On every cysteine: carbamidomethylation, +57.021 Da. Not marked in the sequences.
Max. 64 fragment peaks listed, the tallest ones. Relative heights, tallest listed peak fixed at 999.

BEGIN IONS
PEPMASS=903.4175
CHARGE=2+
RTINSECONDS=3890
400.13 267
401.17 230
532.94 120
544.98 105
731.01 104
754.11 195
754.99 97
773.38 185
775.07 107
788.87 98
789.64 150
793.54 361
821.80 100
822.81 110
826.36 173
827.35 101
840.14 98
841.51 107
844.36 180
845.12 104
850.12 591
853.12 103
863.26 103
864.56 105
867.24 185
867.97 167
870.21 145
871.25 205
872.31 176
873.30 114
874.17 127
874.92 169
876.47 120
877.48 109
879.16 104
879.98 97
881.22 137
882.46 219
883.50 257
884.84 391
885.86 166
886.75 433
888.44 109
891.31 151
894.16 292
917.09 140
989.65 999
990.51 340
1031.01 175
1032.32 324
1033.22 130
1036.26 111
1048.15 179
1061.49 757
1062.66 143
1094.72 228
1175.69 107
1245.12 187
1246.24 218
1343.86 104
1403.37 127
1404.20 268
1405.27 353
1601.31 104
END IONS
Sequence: GWAFVDVNYGGSTGYGR [highly likely, 90%]
Modified residues: none
Elemental formula: C82H112N22O25
Calculated monoisotopic mass: 1804.8169 Da
Mass error: +2.0 ppm
Intensity explained: 4%
Cleavages seen: 2 of 16
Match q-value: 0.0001
Order not shown by the fragments: W2-Y9, G10-R17
Peaks accounted for:
754.11	y8+
874.92	y16++
754.99	y8+ iso1

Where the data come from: For digestion, trypsin was used. Acquired with CID fragmentation. Fragments were measured at unit resolution, so match them within 0.5 m/z.